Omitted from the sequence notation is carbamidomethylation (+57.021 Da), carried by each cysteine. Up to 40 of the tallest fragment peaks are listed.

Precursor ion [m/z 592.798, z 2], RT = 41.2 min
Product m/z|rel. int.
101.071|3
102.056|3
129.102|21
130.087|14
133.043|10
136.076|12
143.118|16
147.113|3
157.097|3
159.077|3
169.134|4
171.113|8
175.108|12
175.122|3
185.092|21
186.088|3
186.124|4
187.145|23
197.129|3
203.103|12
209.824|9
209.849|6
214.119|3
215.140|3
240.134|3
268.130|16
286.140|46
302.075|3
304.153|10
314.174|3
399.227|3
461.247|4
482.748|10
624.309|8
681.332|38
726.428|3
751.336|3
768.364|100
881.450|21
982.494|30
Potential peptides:
- TTTISGYTNAR [confident]
Mods: none; Chemical formula: C49H81N15O19; Monoisotopic mass: 1183.5833 Da; Bonds covered: 7 of 10; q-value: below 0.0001; From protein: Lipoprotein (BSQ49_02450, A0A3Q8C8S1); Protein positions: 206-216; Taxon: Liquorilactobacillus hordei; Measured neutral mass: 1183.581 Da
Identified fragments: {"175.122": "y1", "461.247": "y4", "624.309": "y5", "681.332": "y6", "768.364": "y7", "881.450": "y8", "982.494": "y9", "203.103": "b2", "304.153": "b3", "751.336": "y7-17", "482.748": "y9-18^2", "185.092": "b2-18", "286.140": "b3-18", "399.227": "b4-18", "175.108": "a2", "186.088": "int. NA", "187.145": "int. TI-28", "197.129": "int. TI-18", "215.140": "int. TI", "136.076": "immonium Y"}

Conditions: Recorded for this sample: organism: Liquorilactobacillus hordei; strain: TMW 1.1822; material: whole culture cells; treatment: none (single culture); time: 10 hour; medium: water kefir medium. enzyme=trypsin. Fragment spectra were generated by HCD and measured on Q Exactive HF.